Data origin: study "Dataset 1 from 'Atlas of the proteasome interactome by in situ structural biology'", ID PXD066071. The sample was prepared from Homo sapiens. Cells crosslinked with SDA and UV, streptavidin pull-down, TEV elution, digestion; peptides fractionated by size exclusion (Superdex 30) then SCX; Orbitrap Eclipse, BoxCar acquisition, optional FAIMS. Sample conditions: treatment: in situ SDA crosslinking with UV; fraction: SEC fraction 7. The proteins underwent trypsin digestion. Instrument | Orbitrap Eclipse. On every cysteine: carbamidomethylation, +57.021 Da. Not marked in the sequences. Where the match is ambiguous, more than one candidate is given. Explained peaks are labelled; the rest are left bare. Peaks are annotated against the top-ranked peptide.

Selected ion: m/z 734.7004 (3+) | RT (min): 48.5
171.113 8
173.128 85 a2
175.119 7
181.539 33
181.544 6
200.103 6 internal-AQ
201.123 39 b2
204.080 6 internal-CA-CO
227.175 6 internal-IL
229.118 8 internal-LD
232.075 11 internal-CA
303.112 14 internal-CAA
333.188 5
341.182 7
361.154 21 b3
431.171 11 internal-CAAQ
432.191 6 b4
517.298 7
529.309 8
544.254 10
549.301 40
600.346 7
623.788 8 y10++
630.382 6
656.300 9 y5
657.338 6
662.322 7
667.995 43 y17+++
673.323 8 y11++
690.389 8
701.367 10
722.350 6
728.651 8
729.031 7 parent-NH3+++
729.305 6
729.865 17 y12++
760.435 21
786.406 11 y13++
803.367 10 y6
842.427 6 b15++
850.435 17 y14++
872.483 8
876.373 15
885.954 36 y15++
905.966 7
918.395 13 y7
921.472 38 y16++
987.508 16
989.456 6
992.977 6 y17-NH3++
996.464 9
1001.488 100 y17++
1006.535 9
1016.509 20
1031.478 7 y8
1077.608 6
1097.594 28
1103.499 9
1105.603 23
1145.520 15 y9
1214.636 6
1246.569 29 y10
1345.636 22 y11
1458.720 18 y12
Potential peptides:
#1 SICAAQILVTNLDFHDEQK, 0.99
Chemical formula: C95H152N26O32S; Calculated mass: 2201.0787 Da; Explained intensity: 63%; Backbone bonds with an ion: 14 of 18; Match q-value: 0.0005; Protein match: Delta-1-pyrroline-5-carboxylate synthase (ALDH18A1, P54886); Location: 181-199; Taxon: Homo sapiens; Precursor neutral mass: 2201.079 Da; Cleavage: one end was not made by the enzyme; Order taken from the database: S1-I2, D16-K19